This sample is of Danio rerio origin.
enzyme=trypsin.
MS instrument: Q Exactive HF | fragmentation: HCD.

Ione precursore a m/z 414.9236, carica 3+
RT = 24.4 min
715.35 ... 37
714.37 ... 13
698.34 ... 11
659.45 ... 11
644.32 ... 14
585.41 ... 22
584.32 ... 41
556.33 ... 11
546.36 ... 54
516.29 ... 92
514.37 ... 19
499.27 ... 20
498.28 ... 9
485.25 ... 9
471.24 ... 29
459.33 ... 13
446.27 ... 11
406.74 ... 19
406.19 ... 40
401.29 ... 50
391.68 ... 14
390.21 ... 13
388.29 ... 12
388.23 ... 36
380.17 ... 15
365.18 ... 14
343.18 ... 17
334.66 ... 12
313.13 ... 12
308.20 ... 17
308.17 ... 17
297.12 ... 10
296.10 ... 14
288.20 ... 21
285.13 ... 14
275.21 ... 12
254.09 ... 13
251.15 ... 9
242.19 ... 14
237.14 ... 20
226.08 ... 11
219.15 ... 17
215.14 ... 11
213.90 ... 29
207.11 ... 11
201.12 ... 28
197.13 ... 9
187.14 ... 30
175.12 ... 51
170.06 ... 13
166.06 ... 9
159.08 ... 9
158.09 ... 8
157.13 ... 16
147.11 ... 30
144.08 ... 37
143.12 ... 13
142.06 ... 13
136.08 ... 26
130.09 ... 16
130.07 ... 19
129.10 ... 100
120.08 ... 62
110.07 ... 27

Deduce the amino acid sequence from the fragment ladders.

Given a precursor m/z of 414.9236 and a charge of 3+, the neutral mass equals 1241.749 Da.

With water plus a proton (19.018) as the starting point, the y ladder from the C-terminus reads:
y1 147.11: +128.09 = K
y2 275.21: +128.10 = K
y3 388.29: +113.08 = L/I
y4 459.33: +71.04 = A
y5 546.36: +87.03 = S
y6 659.45: +113.09 = L/I
From the last y ion to the intact peptide (MH+): 583.31 = a gap (residues unknown)

b series (read from the N-terminus; start 1.007, a proton):
b2 237.14: +236.13 = a gap, perhaps H + V
b3 308.17: +71.03 = A
b4 471.24: +163.07 = Y
b5 584.32: +113.08 = L/I

These steps get as far as [gap 236.13]AYLLSALKK, leaving the gaps open. Read L as L or I.

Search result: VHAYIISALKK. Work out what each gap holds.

Gap 236.13 -> VH (236.127)
The whole peptide comes to 1241.750 Da, against 1241.749 measured.

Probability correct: 0.99
Fragment annotation: y1-H2O (129.10) | y5 (546.36) | b5 (584.32) | y1 (147.11) | b4 (471.24) | H immonium (110.07) | Y immonium (136.08) | b2 (237.14) | b3 (308.17) | y1-NH3 (130.09) | y4 (459.33) | y2 (275.21) | y3 (388.29) | y6 (659.45) | int. HAYI (485.25)